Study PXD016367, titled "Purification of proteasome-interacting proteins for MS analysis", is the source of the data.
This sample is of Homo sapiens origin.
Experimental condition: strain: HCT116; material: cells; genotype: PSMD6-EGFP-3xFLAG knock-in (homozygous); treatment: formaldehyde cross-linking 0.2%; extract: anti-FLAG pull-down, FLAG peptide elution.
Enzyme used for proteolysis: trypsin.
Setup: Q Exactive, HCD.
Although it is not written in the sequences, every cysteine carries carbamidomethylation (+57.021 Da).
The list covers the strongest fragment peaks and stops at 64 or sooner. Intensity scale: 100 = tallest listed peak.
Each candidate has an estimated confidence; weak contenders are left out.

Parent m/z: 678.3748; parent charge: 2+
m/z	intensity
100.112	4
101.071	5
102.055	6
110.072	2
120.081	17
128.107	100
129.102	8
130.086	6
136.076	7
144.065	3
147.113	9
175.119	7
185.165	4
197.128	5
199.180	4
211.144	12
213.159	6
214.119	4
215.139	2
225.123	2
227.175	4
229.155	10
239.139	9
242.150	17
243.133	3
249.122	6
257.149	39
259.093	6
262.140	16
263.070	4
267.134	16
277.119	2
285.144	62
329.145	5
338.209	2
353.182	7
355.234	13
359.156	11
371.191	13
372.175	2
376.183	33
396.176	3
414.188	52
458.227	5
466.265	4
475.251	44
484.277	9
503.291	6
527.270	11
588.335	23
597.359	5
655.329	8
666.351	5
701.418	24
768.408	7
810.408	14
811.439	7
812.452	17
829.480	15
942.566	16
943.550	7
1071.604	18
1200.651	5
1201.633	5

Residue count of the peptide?
It has 11 residues.

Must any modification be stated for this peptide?
Yes. To report: acetylation on the N-terminus.

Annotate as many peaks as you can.
147.11 is y1, 262.14 is y2, 376.18 is y3, 475.25 is y4, 588.34 is y5, 701.42 is y6, 829.48 is y7, 942.57 is y8, 1071.60 is y9, 1200.65 is y10, 285.14 is b2, 414.19 is b3, 527.27 is b4, 655.33 is b5, 768.41 is b6, 129.10 is y1-18, 130.09 is y1-17, 359.16 is y3-17, 458.23 is y4-17, 812.45 is y7-17, 267.13 is b2-18, 396.18 is b3-18, 128.11 is a1, 257.15 is a2, 185.17 is int IV-28, 199.18 is int LI-28, 213.16 is int IV, 214.12 is int VN, 215.14 is int EL-28, 225.12 is int EL-18, 227.18 is int LI, 242.15 is int LQ, 243.13 is int EL, 259.09 is int EE, 329.15 is int VND, 353.18 is int ELQ-18, 355.23 is int LQL, 371.19 is int ELQ, 372.18 is int EEL, 484.28 is int ELQL, 101.07 is imm(Q), 102.06 is imm(E)

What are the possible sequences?
(ac)-IEELQLIVNDK
Confidence: strong

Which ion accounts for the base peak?
Ion a1 is the peak at m/z 128.107: the first residue (I), charge 1+, minus CO.

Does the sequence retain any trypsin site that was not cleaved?
The peptide contains none.